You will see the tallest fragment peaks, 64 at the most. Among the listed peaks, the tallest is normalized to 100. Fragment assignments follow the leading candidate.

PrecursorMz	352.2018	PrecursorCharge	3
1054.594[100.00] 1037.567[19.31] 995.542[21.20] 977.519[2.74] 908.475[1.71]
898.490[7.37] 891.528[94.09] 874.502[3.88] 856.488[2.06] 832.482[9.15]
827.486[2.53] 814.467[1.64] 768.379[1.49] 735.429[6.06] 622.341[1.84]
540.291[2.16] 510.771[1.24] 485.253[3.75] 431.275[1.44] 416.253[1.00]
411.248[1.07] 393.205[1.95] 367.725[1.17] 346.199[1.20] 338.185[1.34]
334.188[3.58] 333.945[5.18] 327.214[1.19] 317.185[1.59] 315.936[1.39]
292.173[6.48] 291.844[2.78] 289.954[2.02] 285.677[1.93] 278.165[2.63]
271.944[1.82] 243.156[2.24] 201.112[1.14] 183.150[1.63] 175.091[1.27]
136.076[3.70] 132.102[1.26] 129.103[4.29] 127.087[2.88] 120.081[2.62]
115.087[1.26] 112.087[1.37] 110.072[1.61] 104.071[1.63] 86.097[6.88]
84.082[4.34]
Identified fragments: imm. L/I = 86.097, imm. R-NH3 = 112.087, imm. F = 120.081, b2-NH3++ = 127.087, imm. Y = 136.076, b5++ = 285.677, b3+ = 327.214, y2+ = 338.185, precursor-H2O+++ = 346.199, y6++ = 393.205, y3+ = 485.253, y6-NH3+ = 768.379, b7-NH3+ = 856.488, y7+ = 898.490, precursor+ = 1054.594
Best candidate: RLGSRFRY
How sure: fairly confident
Formula: C47H75N17O11 | Intensity explained: 39% | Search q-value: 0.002 | Order not shown by the fragments: S4-R5, R7-Y8

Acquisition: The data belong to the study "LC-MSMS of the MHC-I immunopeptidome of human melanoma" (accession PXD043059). The origin of the sample is Homo sapiens. Sample conditions: extract: MHC class I immunoprecipitated peptides. No digest: the peptides were measured without adding a protease. MS instrument: orbitrap.